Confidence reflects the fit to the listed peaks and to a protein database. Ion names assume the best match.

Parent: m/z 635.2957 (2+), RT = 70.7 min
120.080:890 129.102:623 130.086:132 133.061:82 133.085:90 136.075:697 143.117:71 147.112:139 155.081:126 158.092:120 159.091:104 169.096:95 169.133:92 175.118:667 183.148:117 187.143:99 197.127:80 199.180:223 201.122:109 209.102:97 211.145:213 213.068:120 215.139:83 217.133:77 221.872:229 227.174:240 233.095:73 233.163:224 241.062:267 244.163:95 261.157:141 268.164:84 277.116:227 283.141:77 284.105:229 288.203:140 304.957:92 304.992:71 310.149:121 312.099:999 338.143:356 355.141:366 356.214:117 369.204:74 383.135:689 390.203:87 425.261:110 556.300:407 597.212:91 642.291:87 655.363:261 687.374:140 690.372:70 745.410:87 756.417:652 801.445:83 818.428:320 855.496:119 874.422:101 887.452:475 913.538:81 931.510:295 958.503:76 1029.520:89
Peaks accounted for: 158.09 -> y1-NH3; 175.12 -> y1; 213.07 -> a2; 241.06 -> b2; 284.11 -> a3; 288.20 -> y2; 312.10 -> b3; 355.14 -> a4; 383.14 -> b4; 425.26 -> y3; 556.30 -> y4; 597.21 -> b6-H2O; 655.36 -> y5; 756.42 -> y6; 887.45 -> y7; 958.50 -> y8; 1029.52 -> y9
Suggested sequence: C(pyrocam)PAAMTVMHLR - 75%
Observed mass: 1268.577 Da

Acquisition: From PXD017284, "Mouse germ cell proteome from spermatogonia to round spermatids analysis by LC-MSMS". The biological material was derived from Mus musculus. Conditions of this sample: material: male germ cells; fraction: fraction 5. Peptides were generated by digestion with trypsin. Mass spectrometer: Q Exactive HF. Fragmentation method: HCD.